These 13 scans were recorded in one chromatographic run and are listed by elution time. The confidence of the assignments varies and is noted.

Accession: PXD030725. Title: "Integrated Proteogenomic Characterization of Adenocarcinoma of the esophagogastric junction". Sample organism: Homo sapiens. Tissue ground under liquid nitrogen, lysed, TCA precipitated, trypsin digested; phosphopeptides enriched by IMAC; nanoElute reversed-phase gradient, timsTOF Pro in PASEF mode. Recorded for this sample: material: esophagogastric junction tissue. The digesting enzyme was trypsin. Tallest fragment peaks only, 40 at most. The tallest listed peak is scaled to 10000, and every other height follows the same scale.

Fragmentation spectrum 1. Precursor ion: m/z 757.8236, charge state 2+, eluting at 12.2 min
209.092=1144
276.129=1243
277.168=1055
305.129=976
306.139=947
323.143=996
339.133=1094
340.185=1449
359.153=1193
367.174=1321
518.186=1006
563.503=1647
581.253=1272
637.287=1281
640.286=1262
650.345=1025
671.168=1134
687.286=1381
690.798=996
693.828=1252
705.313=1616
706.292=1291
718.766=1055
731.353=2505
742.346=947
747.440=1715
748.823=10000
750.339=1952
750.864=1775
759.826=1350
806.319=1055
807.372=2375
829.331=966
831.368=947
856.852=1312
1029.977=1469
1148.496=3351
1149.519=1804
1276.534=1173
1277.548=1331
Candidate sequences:
1) HTQPEDGVEMDTR (highly likely)
Mods: none; Formula: C60H95N19O25S; Monoisotopic mass: 1513.6467 Da; Order not shown by the fragments: H1-T2, P4-D6, V8-R13
Peak labels: 367.174 is b3+ | 748.823 is precursor-H2O++ | 750.339 is y6+ | 807.372 is y7+ | 1148.496 is y10+ | 1276.534 is y11+ | 1277.548 is y11+ 13C

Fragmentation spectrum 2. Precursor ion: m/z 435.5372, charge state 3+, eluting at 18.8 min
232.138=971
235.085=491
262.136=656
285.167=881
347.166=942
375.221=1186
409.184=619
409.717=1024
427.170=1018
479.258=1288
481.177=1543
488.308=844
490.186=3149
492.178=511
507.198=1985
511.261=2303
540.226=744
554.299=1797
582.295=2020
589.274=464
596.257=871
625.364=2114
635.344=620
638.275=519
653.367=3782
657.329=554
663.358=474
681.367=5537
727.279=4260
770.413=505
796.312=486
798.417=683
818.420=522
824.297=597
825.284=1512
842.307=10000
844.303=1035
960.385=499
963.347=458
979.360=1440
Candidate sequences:
1) IYDDYYPDLK (highly likely)
Mods: none; Formula: C62H85N11O20; Monoisotopic mass: 1303.5972 Da; Order not shown by the fragments: Y2-D4, Y6-P7, D8-K10
Peak labels: 375.221 is y3+ | 596.257 is y9++ | 635.344 is y5+ | 798.417 is y6+
Likely also present: RQPEAVHLLDK/3 at m/z 435.91, with 285.167 is b2+ | 488.308 is y4+ | 511.261 is b4+ | 625.364 is y5+ | 681.367 is b6+

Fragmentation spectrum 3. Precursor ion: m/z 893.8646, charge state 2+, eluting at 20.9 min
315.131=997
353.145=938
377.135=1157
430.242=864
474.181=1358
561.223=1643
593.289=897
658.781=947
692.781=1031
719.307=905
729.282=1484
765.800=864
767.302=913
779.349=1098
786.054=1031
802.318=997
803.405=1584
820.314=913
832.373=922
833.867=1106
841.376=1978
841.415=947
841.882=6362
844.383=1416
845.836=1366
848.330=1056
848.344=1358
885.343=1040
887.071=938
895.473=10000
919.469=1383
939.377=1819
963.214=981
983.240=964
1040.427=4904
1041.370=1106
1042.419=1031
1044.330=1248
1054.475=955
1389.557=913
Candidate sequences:
1) SPSSDSWTC(cam)ADTSTER (highly likely)
Mods: carbamidomethylation on C9; Formula: C70H107N21O32S; Monoisotopic mass: 1785.7112 Da; Order not shown by the fragments: S1-D5, A10-D11, T12-R16
Peak labels: 474.181 is b5+ | 561.223 is b6+ | 593.289 is y5+ | 729.282 is b7-H2O+ | 779.349 is y7+ | 848.344 is b8+ | 885.343 is precursor-NH3++ | 939.377 is y8+ | 1040.427 is y9+

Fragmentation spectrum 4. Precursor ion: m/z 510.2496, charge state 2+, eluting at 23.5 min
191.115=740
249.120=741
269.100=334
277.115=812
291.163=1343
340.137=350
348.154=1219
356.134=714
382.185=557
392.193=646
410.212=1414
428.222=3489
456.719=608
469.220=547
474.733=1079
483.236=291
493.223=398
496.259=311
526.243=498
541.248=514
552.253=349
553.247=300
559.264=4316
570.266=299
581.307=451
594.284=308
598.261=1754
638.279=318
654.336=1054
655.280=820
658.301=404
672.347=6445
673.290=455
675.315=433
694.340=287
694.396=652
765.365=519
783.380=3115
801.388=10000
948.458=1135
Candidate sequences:
1) AFELMHSGK (almost certain)
Mods: none; Formula: C45H70N12O13S; Monoisotopic mass: 1018.4906 Da; Order not shown by the fragments: S7-K9
Peak labels: 191.115 is a2+ | 249.120 is int FE-CO | 277.115 is int FE | 291.163 is y3+ | 348.154 is b3+ | 392.193 is y7-H2O++ | 410.212 is y4-H2O+ | 428.222 is y4+ | 469.220 is int LMHS | 474.733 is y8++ | 541.248 is y5-H2O+ | 559.264 is y5+ | 654.336 is y6-H2O+ | 672.347 is y6+ | 783.380 is y7-H2O+ | 801.388 is y7+ | 948.458 is y8+

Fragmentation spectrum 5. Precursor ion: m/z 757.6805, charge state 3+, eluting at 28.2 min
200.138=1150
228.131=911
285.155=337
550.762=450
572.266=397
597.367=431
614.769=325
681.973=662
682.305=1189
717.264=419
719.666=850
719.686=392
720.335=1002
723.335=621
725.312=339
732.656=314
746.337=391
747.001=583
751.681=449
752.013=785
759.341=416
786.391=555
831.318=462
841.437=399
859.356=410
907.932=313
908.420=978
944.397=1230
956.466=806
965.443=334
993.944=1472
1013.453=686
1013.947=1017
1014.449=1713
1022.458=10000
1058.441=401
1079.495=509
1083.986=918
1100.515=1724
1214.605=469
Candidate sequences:
1) NIGGDEDDKNIGSDEDHLSLK (almost certain)
Mods: none; Formula: C92H147N27O40; Monoisotopic mass: 2270.0299 Da; Order not shown by the fragments: E6-K9, E15-D16, H17-K21
Peak labels: 200.138 is a2+ | 228.131 is b2+ | 285.155 is b3+ | 550.762 is y10++ | 597.367 is y5+ | 614.769 is b12++ | 681.973 is y19+++ | 682.305 is y19+++ 13C | 719.666 is y20+++ | 751.681 is precursor-H2O+++ | 752.013 is precursor-NH3+++ | 841.437 is y7+ | 907.932 is y16++ | 944.397 is b9+ | 956.466 is y8+ | 965.443 is y17++ | 993.944 is y18++ | 1013.453 is y19-H2O++ | 1013.947 is y19-NH3++ | 1014.449 is y19-NH3++ 13C | 1022.458 is y19++ | 1058.441 is b10+ | 1100.515 is y10+

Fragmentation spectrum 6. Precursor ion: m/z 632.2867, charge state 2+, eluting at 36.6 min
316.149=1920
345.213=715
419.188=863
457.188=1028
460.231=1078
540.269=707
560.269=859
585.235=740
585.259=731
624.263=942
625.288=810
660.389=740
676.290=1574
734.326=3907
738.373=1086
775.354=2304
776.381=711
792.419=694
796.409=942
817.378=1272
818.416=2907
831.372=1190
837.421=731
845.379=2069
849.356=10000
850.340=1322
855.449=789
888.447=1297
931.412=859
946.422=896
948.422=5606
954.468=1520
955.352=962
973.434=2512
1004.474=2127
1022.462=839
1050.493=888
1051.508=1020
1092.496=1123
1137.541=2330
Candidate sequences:
1) SDIVDSLDEDR (highly likely)
Mods: none; Formula: C50H82N14O24; Monoisotopic mass: 1262.5626 Da; Order not shown by the fragments: S1-I3, S6-D8, E9-R11
Peak labels: 316.149 is b3+ | 419.188 is y3+ | 734.326 is y6+ | 845.379 is b8+ | 849.356 is y7+ | 948.422 is y8+

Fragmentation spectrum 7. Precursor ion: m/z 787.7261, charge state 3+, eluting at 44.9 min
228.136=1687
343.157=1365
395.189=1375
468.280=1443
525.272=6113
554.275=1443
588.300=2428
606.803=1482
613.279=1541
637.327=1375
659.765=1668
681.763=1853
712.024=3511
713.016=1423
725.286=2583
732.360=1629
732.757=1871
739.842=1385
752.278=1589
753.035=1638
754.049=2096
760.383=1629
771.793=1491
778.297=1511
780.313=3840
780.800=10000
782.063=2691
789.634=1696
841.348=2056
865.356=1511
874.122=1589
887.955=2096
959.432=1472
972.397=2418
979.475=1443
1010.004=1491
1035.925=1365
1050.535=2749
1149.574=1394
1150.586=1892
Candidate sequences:
1) NLDAVHDITVAYPHNIPQSEK (highly likely)
Mods: none; Formula: C104H161N29O34; Monoisotopic mass: 2360.1761 Da; Order not shown by the fragments: N1-L2, A4-T9, V10-A11, P13-I16, P17-K21
Peak labels: 228.136 is b2+ | 343.157 is b3+ | 525.272 is y9++ | 588.300 is y5+ | 606.803 is y10++ | 712.024 is y19+++ | 782.063 is precursor-NH3+++ | 979.475 is b9+ | 1010.004 is y18++ | 1149.574 is b11+ | 1150.586 is b11+ 13C

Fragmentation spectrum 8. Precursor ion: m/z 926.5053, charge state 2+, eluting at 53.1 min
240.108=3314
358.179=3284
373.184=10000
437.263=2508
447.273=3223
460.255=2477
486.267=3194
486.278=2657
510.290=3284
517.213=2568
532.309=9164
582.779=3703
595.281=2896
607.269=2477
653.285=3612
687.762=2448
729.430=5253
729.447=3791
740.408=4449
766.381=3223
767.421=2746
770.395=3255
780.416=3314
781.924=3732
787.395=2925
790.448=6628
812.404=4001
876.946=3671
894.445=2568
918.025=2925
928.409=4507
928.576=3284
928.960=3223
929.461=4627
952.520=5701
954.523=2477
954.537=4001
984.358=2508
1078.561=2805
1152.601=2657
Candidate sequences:
1) IC(cam)VITLAESHPVLQSGK (highly likely)
Mods: carbamidomethylation on C2; Formula: C81H138N22O25S; Monoisotopic mass: 1850.9924 Da; Order not shown by the fragments: I1-V3, T5-L6, A7-E8, S9-V12, L13-K17
Peak labels: 373.184 is b3+ | 447.273 is int HPVL | 486.278 is b4+ | 532.309 is y5+ | 740.408 is y14++ | 952.520 is y9+ | 1152.601 is y11+

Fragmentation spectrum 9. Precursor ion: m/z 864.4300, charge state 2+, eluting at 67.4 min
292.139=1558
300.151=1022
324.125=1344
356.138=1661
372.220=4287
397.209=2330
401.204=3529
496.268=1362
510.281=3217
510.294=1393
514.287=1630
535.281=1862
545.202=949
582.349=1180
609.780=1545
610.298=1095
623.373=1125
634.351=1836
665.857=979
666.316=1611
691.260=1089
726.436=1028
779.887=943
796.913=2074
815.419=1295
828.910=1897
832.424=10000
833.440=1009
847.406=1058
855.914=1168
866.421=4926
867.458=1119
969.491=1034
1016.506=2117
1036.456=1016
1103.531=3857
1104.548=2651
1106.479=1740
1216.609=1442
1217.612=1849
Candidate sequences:
1) AHM(ox)GMFTELAILYSK (more likely than not)
2) AHMGM(ox)FTELAILYSK (less likely)
Too few site-determining ions to place the modification firmly.
Peak labels for the first candidate: 292.139 is b3-CH4SO+ | 356.138 is b3+ | 397.209 is y3+ | 510.294 is y4+ | 609.780 is b11++ | 623.373 is y5+ | 666.316 is b12++ | 691.260 is b6+ | 796.913 is y14-CH4SO++ | 828.910 is y14++ | 832.424 is precursor-CH4SO++ | 855.914 is precursor-NH3++

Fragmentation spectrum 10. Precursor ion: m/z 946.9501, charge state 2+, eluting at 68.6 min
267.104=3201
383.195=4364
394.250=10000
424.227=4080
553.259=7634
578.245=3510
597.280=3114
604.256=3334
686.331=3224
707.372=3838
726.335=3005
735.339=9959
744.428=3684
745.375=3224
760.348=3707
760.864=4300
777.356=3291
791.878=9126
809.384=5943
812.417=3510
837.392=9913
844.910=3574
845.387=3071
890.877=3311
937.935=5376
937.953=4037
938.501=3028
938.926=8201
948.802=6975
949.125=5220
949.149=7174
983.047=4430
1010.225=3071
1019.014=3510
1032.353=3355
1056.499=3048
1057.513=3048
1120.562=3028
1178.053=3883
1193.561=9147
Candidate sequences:
1) FYLEFHSSC(cam)LESFVK (highly likely)
Mods: carbamidomethylation on C9; Formula: C89H125N19O25S; Monoisotopic mass: 1891.8815 Da; Order not shown by the fragments: F1-Y2, S7-K15
Peak labels: 424.227 is b3+ | 553.259 is b4+ | 597.280 is y10++ | 726.335 is y12-H2O++ | 735.339 is y12++ | 791.878 is y13++ | 837.392 is b6+ | 937.935 is precursor-H2O++ | 1056.499 is y9+ | 1193.561 is y10+

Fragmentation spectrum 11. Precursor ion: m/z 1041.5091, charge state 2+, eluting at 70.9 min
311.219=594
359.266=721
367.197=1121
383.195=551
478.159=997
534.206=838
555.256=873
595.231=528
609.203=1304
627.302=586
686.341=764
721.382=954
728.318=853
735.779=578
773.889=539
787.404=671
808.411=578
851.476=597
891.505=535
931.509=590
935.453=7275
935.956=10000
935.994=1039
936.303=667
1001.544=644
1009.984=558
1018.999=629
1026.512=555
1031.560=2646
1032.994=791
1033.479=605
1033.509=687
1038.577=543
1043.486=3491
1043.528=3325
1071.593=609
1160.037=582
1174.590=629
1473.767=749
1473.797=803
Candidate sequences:
1) M(ox)SNEMPMTLPETTLETLK (about even)
2) MSNEM(ox)PMTLPETTLETLK (less likely)
Too few site-determining ions to place the modification firmly.
Peak labels for the first candidate: 478.159 is b4+ | 609.203 is b5+ | 1031.560 is y9+ | 1032.994 is precursor-NH3++ | 1473.797 is y13+

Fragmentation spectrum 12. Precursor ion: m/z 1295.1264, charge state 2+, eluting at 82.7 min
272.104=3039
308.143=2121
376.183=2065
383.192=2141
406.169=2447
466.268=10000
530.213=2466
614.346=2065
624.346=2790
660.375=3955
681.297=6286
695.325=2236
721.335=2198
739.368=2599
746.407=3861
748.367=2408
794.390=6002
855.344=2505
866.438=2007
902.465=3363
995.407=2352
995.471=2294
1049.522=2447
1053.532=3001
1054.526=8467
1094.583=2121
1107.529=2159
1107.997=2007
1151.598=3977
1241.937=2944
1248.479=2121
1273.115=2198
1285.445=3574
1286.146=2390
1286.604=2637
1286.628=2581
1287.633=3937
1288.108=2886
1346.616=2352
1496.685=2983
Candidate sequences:
1) FVELGLSNYASWEVAEIC(cam)TLC(cam)K (about even)
Peak labels: 376.183 is b3+ | 681.297 is y5+ | 746.407 is b7+ | 794.390 is y6+ | 1107.529 is y19++ | 1286.604 is precursor-NH3++ | 1496.685 is b13+

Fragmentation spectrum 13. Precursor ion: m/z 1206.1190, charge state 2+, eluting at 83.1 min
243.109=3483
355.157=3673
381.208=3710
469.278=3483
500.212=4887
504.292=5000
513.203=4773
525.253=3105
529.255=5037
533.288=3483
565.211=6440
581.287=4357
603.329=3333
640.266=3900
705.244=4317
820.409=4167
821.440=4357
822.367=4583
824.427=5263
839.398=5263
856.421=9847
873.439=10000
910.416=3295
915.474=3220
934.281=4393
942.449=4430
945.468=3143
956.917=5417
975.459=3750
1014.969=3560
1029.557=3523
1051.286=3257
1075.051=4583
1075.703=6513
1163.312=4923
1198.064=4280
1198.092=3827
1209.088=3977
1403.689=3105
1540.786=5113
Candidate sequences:
1) NQLIEQFPGIEPWLNQIM(ox)PK (about even)
2) TLLC(cam)LSLTGPHKLEEGEVAMGR (less likely)
Another sequence also explains some of the peaks.
Peak labels for the first candidate: 243.109 is b2+ | 469.278 is b4+ | 504.292 is y4+ | 581.287 is b5-NH3+ | 856.421 is b7-NH3+ | 873.439 is b7+